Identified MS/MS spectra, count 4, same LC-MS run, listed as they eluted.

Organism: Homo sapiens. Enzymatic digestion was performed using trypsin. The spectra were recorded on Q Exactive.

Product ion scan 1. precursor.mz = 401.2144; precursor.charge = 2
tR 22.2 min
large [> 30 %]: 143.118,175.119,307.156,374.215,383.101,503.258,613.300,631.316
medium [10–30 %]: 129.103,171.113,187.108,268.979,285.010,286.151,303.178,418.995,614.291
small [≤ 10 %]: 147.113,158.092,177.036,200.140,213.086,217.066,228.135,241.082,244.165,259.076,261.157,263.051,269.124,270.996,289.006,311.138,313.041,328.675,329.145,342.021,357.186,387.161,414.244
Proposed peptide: AVQEAQR
P(correct): 99%
Other possibilities: nothing close
Modifications: none | Theoretical neutral mass: 800.4141 Da | Source protein: Collagen alpha-1(VI) chain (COL6A1, P12109) | Observed mass: 800.414 Da
Identified fragments: a2 at 143.118, y1-NH3 at 158.092, b2 at 171.113, y1 at 175.119, internal-VQ-CO at 200.140, internal-VQ at 228.135, y2-NH3 at 286.151, y2 at 303.178, y5-H2O++ at 307.156, internal-QEA-H2O at 311.138, internal-QEA at 329.145, y3-NH3 at 357.186, y3 at 374.215, y4 at 503.258, y5-H2O at 613.300, y5-NH3 at 614.291, y5 at 631.316

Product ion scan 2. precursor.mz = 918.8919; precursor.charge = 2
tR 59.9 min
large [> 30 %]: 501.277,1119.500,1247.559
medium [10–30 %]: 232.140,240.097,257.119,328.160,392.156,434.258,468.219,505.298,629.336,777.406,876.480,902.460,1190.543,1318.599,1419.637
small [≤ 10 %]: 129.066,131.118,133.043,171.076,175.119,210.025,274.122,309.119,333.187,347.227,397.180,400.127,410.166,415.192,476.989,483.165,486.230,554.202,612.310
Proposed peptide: EQC[Carbamidomethyl]TAGAGC[Carbamidomethyl]C[Carbamidomethyl]LQPATGR
P(correct): 99%
Other possibilities: nothing close
Modifications: carbamidomethylation on C3, carbamidomethylation on C9 and carbamidomethylation on C10 | Theoretical neutral mass: 1835.7713 Da | Source protein: Tenascin (TNC, P24821) | Observed mass: 1835.769 Da
Identified fragments: internal-AG at 129.066, immonium C(cam) at 133.043, y1 at 175.119, y2 at 232.140, b2-H2O at 240.097, internal-C[Carbamidomethyl]L at 274.122, y3 at 333.187, b3-H2O at 400.127, y5 at 501.277, y6-NH3 at 612.310, y6 at 629.336, y10 at 1119.500, y11 at 1190.543, y12 at 1247.559, y13 at 1318.599, y14 at 1419.637

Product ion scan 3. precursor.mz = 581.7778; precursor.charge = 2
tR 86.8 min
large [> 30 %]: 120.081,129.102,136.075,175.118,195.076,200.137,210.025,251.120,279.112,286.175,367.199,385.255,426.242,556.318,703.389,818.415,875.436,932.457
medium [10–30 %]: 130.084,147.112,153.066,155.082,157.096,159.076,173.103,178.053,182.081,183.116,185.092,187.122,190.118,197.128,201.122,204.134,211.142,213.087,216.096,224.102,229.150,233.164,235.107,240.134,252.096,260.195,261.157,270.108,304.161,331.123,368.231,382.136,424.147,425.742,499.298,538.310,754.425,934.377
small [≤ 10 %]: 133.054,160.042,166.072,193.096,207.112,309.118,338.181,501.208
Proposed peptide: [Acetyl]-STGGDFGNPLR
P(correct): 99%
Other possibilities: nothing close
Modifications: acetylation on the N-terminus | Theoretical neutral mass: 1161.5415 Da | Source protein: Ras-related protein Rab-6A (RAB6A, P20340) | Observed mass: 1161.541 Da
Identified fragments: immonium F at 120.081, y1 at 175.118, b2-H2O at 213.087, internal-TGG at 216.096, b3-H2O at 270.108, internal-TGGD at 331.123, y3-NH3 at 368.231, y3 at 385.255, y4 at 499.298, y5 at 556.318, y6 at 703.389, y7 at 818.415, y8 at 875.436, y9 at 932.457

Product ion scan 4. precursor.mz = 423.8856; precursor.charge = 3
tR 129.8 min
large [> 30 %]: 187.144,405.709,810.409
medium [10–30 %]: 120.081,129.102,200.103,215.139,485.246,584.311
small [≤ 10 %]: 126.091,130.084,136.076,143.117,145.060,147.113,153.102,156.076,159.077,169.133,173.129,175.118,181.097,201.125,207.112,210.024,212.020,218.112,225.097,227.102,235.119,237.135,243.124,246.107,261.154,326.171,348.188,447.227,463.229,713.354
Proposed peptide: TLSGTPEVHSNK
P(correct): 99%
Other possibilities: nothing close
Modifications: none | Theoretical neutral mass: 1268.6361 Da | Source protein: Collagen alpha-3(VI) chain (COL6A3, P12111) | Observed mass: 1268.635 Da
Identified fragments: y1-H2O at 129.102, y1-NH3 at 130.084, internal-SG at 145.060, y1 at 147.113, internal-GT at 159.077, a2 at 187.144, b2 at 215.139, internal-HS at 225.097, internal-PE at 227.102, internal-VH at 237.135, y4++ at 243.124, internal-SGT at 246.107, y2 at 261.154, internal-PEV at 326.171, y3 at 348.188, y7++ at 405.709, y8-H2O++ at 447.227, internal-PEVH at 463.229, y4 at 485.246, y5 at 584.311, y6 at 713.354, y7 at 810.409